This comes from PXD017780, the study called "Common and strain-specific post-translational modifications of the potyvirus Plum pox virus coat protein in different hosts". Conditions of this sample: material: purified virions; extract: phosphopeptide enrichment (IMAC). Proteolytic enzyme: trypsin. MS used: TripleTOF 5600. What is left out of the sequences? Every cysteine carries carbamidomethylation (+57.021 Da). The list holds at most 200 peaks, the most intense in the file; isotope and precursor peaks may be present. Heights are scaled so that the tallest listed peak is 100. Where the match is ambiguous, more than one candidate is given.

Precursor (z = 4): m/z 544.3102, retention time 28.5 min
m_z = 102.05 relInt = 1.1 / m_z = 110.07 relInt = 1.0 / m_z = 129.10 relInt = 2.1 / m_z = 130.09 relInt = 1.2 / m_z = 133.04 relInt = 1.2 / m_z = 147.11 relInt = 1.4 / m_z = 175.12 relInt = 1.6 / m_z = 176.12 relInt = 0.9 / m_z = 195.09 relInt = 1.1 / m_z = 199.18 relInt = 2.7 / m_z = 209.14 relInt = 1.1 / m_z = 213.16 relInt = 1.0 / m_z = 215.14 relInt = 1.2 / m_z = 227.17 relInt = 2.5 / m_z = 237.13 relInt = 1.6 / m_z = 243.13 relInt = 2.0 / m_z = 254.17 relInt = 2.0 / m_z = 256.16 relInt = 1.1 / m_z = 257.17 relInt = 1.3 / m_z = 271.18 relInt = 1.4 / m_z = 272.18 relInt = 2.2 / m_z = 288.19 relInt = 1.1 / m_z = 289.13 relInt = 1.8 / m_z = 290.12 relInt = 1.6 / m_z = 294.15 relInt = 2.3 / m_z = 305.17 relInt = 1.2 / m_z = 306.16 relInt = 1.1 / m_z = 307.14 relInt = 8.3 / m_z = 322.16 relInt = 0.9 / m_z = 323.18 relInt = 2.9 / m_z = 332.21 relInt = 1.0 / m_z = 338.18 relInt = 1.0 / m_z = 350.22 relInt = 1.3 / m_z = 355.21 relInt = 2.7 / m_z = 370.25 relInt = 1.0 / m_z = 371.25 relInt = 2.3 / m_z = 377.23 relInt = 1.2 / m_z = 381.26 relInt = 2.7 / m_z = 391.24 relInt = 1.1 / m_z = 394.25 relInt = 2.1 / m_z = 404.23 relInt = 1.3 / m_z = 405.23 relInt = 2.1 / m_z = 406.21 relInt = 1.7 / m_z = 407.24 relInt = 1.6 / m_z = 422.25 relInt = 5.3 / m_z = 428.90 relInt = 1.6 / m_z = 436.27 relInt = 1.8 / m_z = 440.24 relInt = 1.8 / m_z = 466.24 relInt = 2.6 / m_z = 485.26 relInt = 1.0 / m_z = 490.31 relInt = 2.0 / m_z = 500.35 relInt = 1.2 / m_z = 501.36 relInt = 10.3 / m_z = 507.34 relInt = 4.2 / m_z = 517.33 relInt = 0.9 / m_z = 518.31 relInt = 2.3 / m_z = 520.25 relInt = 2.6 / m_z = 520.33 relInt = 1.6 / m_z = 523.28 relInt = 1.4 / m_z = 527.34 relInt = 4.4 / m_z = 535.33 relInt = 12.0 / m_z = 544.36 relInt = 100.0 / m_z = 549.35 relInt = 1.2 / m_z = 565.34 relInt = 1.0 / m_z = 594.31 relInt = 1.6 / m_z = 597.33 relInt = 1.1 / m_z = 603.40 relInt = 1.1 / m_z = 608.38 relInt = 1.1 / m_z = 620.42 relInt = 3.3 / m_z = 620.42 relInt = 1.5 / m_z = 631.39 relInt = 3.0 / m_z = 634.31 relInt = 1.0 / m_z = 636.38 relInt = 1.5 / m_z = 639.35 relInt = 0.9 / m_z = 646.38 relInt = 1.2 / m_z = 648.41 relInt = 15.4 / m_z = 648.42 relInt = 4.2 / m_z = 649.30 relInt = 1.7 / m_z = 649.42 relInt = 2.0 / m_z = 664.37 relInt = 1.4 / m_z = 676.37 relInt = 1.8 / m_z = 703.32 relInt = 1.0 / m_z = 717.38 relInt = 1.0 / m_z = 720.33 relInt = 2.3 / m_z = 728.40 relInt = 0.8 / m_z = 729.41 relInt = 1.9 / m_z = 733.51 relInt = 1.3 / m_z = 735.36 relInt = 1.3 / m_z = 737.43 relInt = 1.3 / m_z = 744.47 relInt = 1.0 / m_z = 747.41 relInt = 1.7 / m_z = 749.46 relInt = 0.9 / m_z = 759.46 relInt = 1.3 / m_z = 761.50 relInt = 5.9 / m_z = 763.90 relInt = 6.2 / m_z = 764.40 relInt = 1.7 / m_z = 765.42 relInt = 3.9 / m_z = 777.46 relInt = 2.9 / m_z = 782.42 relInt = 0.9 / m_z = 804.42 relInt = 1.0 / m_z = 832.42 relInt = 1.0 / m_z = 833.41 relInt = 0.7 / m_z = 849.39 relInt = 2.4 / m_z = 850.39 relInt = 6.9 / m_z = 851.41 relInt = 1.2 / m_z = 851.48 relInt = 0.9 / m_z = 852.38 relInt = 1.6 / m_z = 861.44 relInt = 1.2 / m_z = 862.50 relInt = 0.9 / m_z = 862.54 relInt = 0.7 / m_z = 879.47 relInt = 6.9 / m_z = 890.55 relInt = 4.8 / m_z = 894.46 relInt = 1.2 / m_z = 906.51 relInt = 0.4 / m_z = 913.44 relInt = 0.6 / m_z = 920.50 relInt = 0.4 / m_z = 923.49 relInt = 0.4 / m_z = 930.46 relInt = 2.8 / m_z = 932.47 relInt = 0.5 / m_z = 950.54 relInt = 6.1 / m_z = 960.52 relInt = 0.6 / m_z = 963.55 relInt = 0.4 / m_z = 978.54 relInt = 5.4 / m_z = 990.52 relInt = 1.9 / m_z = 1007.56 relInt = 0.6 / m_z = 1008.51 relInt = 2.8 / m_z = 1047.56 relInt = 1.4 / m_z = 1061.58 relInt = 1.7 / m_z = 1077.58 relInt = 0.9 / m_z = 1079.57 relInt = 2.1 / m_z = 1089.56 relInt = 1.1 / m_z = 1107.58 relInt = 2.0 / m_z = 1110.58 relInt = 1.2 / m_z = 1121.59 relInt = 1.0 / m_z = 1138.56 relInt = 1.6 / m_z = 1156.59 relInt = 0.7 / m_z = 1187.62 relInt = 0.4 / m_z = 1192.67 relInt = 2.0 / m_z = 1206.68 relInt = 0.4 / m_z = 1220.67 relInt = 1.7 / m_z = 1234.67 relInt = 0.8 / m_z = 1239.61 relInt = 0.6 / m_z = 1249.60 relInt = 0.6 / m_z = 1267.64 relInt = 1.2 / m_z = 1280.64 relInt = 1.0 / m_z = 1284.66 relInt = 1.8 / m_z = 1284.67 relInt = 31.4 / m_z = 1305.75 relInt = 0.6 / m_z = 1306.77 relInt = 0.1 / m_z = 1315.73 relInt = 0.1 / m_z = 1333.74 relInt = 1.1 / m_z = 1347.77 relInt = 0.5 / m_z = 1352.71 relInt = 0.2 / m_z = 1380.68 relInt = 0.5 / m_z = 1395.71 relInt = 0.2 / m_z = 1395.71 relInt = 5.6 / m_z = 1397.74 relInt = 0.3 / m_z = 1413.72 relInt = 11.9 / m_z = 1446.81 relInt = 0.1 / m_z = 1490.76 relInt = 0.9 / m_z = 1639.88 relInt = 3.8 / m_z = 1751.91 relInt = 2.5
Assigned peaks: 147.11: y1, 307.14: y2, 406.21: y3, 520.25: y4, 649.30: y5, 720.33: y6, 833.41: y7, 930.46: y8, 1187.62: y10, 594.31: y10^2+, 1284.67: y11, 428.90: y11^3+, 1413.72: y12, 763.90: y13^2+, 1639.88: y14, 323.18: b3, 422.25: b4, 535.33: b5, 648.42: b6, 761.50: b7, 381.26: b7^2+, 890.55: b8, 129.10: y1-H2O, 130.09: y1-NH3, 289.13: y2-H2O, 290.12: y2-NH3, 913.44: y8-NH3, 1267.64: y11-NH3, 1395.71: y12-H2O, 305.17: b3-H2O, 405.23: b4-NH3, 517.33: b5-H2O, 518.31: b5-NH3, 631.39: b6-NH3, 744.47: b7-NH3, 394.25: a4, 507.34: a5, 620.42: a6, 733.51: a7, 199.18: LL-CO internal, 209.14: HV-CO internal, 213.16: VL internal, 215.14: LE-CO internal, 227.17: LL internal, 237.13: HV internal, 243.13: LE internal, 407.24: GHVL internal, 565.34: PTRPL internal, 636.38: PTRPLA internal, 102.05: E immonium, 110.07: H immonium, 133.04: C(cam) immonium, 649.42: b6 isotope, 764.40: y13^2+ isotope
Proposed peptides:
1. KGHVLLLEPTRPLAENVCK, probability 50%
2. KGHVLLIEPTRPLAENVCK, probability 50%
Observed mass: 2173.212 Da